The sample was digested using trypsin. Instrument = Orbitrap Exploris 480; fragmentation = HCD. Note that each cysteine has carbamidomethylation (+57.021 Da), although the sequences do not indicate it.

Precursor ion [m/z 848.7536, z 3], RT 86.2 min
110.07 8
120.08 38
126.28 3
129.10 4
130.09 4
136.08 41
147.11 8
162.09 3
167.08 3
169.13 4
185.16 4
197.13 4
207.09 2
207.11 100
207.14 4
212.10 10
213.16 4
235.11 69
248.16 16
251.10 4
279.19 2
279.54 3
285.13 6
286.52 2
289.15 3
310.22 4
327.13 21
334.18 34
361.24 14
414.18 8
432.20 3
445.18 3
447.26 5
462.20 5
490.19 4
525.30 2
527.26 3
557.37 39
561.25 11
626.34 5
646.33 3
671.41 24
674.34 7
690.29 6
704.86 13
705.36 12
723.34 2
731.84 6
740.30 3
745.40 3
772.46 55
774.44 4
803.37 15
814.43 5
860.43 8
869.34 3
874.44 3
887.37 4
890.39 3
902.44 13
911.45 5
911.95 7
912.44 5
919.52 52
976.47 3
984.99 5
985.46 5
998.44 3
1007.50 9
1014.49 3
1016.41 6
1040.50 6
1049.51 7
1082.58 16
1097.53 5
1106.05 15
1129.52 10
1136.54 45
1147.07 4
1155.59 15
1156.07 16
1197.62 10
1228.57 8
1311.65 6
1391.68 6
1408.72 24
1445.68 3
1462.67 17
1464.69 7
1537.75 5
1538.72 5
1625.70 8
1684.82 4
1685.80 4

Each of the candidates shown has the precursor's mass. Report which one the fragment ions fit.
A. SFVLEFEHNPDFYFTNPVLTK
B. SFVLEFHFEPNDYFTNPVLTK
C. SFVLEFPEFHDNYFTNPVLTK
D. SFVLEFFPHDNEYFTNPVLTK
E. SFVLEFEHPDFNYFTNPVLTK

SFVLEFHFEPNDYFTNPVLTK, choice B.

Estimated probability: 99%
Fragment ions:
m/z 110.07: immonium H
m/z 120.08: immonium F
m/z 129.10: y1-H2O
m/z 130.09: y1-NH3
m/z 136.08: immonium Y
m/z 147.11: y1
m/z 169.13: int. PV-CO
m/z 185.16: int. VL-CO
m/z 197.13: int. PV
m/z 207.11: a2
m/z 212.10: int. PN
m/z 213.16: int. VL
m/z 235.11: b2
m/z 248.16: y2
m/z 279.19: y5++
m/z 285.13: int. FH
m/z 310.22: int. PVL
m/z 327.13: int. PND
m/z 334.18: b3
m/z 361.24: y3
m/z 414.18: int. EFH
m/z 432.20: int. FHF
m/z 447.26: b4
m/z 490.19: int. PNDY
m/z 527.26: int. LEFH
m/z 557.37: y5
m/z 561.25: int. EFHF
m/z 671.41: y6
m/z 674.34: b11++
m/z 704.86: y12++
m/z 705.36: b6-H2O
m/z 723.34: b12-NH3++
m/z 731.84: b12++
m/z 772.46: y7
m/z 860.43: b7
m/z 902.44: y15-H2O++
m/z 911.45: y15++
m/z 911.95: y15++ iso1
m/z 919.52: y8
m/z 976.47: y16-NH3++
m/z 984.99: y16++
m/z 985.46: b16-H2O++
m/z 1007.50: b8
m/z 1040.50: y17-H2O++
m/z 1049.51: y17++
m/z 1082.58: y9
m/z 1097.53: y18-NH3++
m/z 1106.05: y18++
m/z 1136.54: b9
m/z 1147.07: y19-NH3++
m/z 1155.59: y19++
m/z 1197.62: y10
m/z 1311.65: y11
m/z 1391.68: y12-NH3
m/z 1408.72: y12
m/z 1462.67: b12
m/z 1537.75: y13
m/z 1625.70: b13
m/z 1684.82: y14